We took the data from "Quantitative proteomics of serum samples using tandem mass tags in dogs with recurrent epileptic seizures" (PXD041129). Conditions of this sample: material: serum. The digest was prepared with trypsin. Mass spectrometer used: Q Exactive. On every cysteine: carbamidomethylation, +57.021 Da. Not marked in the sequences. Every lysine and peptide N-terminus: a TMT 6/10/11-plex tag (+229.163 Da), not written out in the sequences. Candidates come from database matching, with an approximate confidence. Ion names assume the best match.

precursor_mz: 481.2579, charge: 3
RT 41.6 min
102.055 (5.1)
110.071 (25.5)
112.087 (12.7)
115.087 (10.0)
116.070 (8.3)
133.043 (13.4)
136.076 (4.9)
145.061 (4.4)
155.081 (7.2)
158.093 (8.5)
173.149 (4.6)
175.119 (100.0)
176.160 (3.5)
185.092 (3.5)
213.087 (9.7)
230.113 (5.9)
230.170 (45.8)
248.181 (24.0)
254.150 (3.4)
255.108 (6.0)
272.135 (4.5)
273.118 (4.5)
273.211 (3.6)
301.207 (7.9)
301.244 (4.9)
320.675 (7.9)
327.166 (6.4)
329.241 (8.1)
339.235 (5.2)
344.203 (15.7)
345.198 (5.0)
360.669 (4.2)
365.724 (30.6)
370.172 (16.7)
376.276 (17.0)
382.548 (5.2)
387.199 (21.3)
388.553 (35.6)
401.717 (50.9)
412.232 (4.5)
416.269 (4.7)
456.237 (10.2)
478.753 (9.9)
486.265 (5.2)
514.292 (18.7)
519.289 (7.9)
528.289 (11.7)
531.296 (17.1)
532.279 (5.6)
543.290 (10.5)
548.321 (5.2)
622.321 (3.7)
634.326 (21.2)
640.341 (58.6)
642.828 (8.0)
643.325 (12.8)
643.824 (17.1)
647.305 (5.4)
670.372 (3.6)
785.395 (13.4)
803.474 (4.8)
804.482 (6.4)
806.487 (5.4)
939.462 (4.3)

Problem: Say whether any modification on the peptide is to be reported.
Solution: Yes, it bears deamidation on N3.

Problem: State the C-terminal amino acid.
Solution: R, arginine.

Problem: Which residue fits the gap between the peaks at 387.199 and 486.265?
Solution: A difference of 99.066 is observed; it matches valine (V), residue mass 99.068.

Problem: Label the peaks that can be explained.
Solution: 175.119 is y1 +R; 387.199 is y3 +PD; 486.265 is y4 +V; 543.290 is y5 +G; 640.341 is y6 +P; 320.675 is y6²⁺; 456.237 is y8²⁺ +RD; 329.241 is b1 +V; 416.269 is b2 +S; 531.296 is b3 +N(deam); 344.203 is b4²⁺ +R; 401.717 is b5²⁺ +D; 478.753 is b7²⁺ +PG; 528.289 is b8²⁺ +V; 634.326 is b10²⁺ +PD; 158.093 is y1-NH3; 272.135 is y2-H2O; 273.118 is y2-NH3; 370.172 is y3-NH3; 670.372 is b4-NH3; 785.395 is b5-NH3; 939.462 is b7-NH3; 301.244 is a1; 155.081 is int PG; 185.092 is int DP-CO; 213.087 is int DP; 254.150 is int PGV; 112.087 is immonium R-NH3; 230.170 is intact tag

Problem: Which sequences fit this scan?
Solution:
- VSN(deam)RDPGVPDR (very high, 99%)

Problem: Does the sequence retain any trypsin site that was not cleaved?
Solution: Total missed: 1 (after R4).

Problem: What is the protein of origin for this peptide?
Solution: Ig-like domain-containing protein (A0A8C0SM52), residues 56 to 66; the same sequence is also encoded elsewhere (other genes: 7).

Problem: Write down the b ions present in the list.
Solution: b1, b2, b3, b4, b5, b7, b8 and b10.